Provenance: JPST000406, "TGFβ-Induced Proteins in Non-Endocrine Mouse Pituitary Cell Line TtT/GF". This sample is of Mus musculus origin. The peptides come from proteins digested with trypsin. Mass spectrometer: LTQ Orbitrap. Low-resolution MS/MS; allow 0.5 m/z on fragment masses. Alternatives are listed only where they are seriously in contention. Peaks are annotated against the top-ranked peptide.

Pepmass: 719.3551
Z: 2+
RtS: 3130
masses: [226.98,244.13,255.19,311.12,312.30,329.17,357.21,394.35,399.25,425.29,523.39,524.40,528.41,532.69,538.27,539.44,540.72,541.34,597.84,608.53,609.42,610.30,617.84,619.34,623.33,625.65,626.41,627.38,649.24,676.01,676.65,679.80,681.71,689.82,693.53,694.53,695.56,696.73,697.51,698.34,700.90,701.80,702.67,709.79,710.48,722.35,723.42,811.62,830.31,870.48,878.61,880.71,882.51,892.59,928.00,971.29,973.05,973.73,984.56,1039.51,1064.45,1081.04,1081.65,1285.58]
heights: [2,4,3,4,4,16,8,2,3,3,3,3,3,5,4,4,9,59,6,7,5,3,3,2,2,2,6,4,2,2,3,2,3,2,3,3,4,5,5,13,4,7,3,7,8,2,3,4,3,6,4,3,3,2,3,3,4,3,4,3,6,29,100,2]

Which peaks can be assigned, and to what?
y5 = 608.53; y6 +D = 723.42; y7 +F = 870.48; y8 +N = 984.56; y9 +P = 1081.65; y9(2+) = 541.34; y10(2+) +L = 597.84; y11(2+) +G = 626.41; b3 +GEG = 244.13; b4 +L = 357.21; b8 = 830.31; b12 = 1285.58; b7-NH3 = 698.34; a4 = 329.17; p-H2O(2+) = 710.48

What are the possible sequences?
GEGLPNFDNNNIK(+6.02) (0.99)

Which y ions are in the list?
y5, y6, y7, y8, y9, y10 and y11.

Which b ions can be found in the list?
b3, b4, b8 and b12.

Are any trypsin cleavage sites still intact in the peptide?
Missed cleavages: none.